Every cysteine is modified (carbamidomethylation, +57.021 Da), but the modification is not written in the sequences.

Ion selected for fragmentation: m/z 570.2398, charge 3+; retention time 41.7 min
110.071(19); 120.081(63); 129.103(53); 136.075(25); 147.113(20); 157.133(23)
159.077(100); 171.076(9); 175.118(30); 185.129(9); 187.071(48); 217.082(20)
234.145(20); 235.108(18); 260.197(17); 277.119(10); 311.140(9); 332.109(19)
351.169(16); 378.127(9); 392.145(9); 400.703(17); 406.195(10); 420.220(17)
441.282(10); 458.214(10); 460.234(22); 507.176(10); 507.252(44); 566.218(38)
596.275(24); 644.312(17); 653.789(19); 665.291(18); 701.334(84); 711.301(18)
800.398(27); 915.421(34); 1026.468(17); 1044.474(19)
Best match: DATDDFEDVGHSSSAR
Probability correct: 99%
Elemental formula: C68H101N21O31 | Monoisotopic mass: 1707.6972 Da | Error: +0.2 ppm | Matched intensity: 69% | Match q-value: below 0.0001 | Observed mass: 1707.698 Da | Residues whose order the peaks leave open: D1-A2, S13-A15
Matched peaks:
| m/z | ion |
|---|---|
| 175.118 | y1 +R |
| 420.220 | y4 +SSA |
| 507.252 | y5 +S |
| 644.312 | y6 +H |
| 701.334 | y7 +G |
| 351.169 | y7 2+ |
| 800.398 | y8 +V |
| 400.703 | y8 2+ |
| 915.421 | y9 +D |
| 458.214 | y9 2+ |
| 1044.474 | y10 +E |
| 596.275 | y11 2+ +F |
| 653.789 | y12 2+ +D |
| 711.301 | y13 2+ +D |
| 187.071 | b2 +DA |
| 1026.468 | y10-H2O |
| 159.077 | a2 |
| 217.082 | int. TD |
| 277.119 | int. FE |
| 332.109 | int. TDD |
| 378.127 | int. DDF |
| 392.145 | int. DFE |
| 110.071 | H immonium |
| 120.081 | F immonium |

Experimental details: The sample was obtained from Solanum lycopersicum. Sample conditions: strain: Micro-Tom; material: stamens from 10 mm floral buds. Cleaved with trypsin. Which instrument? Q Exactive.